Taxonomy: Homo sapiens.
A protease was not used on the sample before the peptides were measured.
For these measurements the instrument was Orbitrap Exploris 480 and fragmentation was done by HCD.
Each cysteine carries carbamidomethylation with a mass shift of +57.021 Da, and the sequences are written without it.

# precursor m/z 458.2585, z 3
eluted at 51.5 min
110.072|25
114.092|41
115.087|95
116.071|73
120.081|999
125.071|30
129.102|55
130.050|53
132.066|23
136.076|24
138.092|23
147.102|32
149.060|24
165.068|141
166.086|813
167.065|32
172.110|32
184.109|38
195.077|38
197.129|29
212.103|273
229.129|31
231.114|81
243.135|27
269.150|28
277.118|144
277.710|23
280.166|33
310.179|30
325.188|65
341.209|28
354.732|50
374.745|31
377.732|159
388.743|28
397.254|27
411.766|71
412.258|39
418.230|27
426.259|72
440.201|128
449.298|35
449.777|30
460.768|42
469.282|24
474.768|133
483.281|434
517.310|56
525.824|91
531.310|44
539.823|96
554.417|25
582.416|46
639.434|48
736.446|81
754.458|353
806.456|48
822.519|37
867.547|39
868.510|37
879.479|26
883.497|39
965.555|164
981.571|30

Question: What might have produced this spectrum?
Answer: ARKLIGDPNLEF
Probability correct: 0.99

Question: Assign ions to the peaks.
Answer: 166.086 y1, 639.434 b6, 754.458 b7, 377.732 b7^2, 426.259 b8^2, 965.555 b9, 483.281 b9^2, 539.823 b10^2, 277.118 y2-18, 736.446 b7-18, 474.768 b9-17^2, 531.310 b10-17^2, 184.109 internal PN-28, 212.103 internal PN, 243.135 internal LE, 325.188 internal PNL, 120.081 imm F

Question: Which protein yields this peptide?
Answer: GTP-binding nuclear protein Ran (RAN, P62826), residues 165 to 176.

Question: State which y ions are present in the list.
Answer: y1.

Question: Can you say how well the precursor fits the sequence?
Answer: Using the theoretical m/z of 458.2576, one obtains an error of +1.9 ppm.